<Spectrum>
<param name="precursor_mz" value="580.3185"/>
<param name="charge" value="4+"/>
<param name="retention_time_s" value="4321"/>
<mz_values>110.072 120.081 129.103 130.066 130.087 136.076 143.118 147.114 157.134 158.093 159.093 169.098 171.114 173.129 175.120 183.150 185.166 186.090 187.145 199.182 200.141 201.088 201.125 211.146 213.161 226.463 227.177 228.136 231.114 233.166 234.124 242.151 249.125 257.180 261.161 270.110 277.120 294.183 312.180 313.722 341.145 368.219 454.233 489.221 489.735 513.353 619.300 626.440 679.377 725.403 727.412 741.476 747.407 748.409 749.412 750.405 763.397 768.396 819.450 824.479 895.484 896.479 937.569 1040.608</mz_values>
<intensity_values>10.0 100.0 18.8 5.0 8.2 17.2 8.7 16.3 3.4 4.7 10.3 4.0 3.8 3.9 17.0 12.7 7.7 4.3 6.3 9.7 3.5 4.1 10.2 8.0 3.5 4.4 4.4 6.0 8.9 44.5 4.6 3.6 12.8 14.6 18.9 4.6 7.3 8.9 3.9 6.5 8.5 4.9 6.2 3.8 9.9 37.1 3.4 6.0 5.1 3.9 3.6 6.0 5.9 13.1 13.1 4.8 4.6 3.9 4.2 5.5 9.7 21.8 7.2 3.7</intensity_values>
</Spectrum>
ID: EFINFTLHYIADLDIPIKR, good
Error: -0.9 ppm; Matched intensity: 37%; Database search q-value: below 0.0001; Precursor neutral mass: 2317.245 Da; Order taken from the database: E1-F2, I3-L7, H8-I10, A11-D14, P16-K18
Fragment matches: 175.120 -> y1; 513.353 -> y4; 257.180 -> y4(2+); 626.440 -> y5; 313.722 -> y5(2+); 1040.608 -> y9; 727.412 -> y12(2+); 277.120 -> b2; 158.093 -> y1-NH3; 200.141 -> y3-NH3(2+); 249.125 -> a2; 110.072 -> immonium H; 120.081 -> immonium F; 136.076 -> immonium Y

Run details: Protein cleavage by trypsin. MS2 fragmentation method: HCD.